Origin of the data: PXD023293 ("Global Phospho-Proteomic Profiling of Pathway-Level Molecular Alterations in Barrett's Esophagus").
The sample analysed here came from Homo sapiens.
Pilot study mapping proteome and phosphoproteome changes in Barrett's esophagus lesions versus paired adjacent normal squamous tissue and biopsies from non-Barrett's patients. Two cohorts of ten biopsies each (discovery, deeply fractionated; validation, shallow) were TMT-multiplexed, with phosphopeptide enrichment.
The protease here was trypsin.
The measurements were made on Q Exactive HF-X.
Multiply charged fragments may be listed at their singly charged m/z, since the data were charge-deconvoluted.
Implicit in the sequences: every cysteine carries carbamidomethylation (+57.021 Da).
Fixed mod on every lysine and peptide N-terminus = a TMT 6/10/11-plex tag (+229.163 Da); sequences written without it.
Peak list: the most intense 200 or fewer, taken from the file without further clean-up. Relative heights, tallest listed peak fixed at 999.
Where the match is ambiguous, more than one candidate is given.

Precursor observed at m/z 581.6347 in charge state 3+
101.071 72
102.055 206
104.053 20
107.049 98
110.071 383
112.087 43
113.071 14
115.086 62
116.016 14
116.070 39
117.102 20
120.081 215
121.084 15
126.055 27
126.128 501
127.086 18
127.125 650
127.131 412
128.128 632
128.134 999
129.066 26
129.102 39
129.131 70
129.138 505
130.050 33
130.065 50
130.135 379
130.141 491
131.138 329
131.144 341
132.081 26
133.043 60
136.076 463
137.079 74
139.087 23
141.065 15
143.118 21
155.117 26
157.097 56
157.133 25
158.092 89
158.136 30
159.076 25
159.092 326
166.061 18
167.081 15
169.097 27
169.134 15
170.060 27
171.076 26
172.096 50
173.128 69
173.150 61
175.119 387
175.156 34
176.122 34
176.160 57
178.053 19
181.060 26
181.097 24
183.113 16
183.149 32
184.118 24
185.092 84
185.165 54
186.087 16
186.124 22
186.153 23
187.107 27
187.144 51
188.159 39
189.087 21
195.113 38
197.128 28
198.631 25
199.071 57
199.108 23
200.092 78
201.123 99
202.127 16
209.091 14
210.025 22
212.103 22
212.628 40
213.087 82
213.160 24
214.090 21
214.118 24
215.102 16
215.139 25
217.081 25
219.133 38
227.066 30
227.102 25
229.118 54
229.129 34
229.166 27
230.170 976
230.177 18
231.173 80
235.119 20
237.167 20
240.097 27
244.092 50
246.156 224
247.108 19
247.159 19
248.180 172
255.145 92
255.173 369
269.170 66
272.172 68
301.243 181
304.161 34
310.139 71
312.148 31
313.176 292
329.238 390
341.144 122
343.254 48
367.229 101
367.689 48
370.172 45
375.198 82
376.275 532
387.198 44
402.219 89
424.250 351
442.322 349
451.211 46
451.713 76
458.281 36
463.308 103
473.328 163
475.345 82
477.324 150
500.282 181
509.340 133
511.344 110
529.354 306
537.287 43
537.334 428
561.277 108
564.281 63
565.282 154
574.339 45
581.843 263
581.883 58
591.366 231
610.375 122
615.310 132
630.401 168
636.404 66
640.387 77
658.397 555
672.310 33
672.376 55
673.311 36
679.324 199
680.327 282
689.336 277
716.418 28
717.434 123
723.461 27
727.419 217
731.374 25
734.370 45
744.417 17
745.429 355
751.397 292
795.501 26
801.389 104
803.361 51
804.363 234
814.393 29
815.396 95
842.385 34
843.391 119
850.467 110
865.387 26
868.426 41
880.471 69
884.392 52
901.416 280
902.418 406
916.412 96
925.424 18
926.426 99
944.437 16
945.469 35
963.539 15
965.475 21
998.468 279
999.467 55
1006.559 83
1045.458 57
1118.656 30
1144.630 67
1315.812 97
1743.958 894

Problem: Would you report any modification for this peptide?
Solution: No.

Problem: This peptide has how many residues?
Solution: The peptide is 13 residues long.

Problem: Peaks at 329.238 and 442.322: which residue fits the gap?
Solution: The gap equals 113.084 and corresponds to leucine or isoleucine (L/I), which has a residue mass of 113.084.

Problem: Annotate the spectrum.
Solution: Q immonium 101.071, E immonium 102.055, R-NH3 immonium 112.087, tag reporter 126.128, tag reporter 127.125, tag reporter 127.131, tag reporter 128.128, tag reporter 128.134, tag reporter 129.131, tag reporter 129.138, tag reporter 130.135, tag reporter 130.141, tag reporter 131.138, tag reporter 131.144, y1-NH3 158.092, W immonium 159.092, y1 175.119, y1 M+1 176.122, y2-NH3 229.129, cleaved tag 230.170, cleaved tag M+1 231.173, y2 246.156, y2 M+1 247.159, a1 301.243, internal-PPD 310.139, b1 329.238, internal-PDQ 341.144, y3 375.198, b2 442.322, y7^2 451.211, b3-H2O 511.344, b3 529.354, y4 561.277, a4 630.401, b4-H2O 640.387, b4 658.397, y5-NH3 672.310, y5 689.336, a5 717.434, b5-H2O 727.419, b5 745.429, y6 804.363, y7-NH3 884.392, y7 901.416, y8 998.468, y8 M+1 999.467

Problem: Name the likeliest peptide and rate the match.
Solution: VISESPPDQWEAR (high)

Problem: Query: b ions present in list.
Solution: b1, b2, b3, b4 and b5.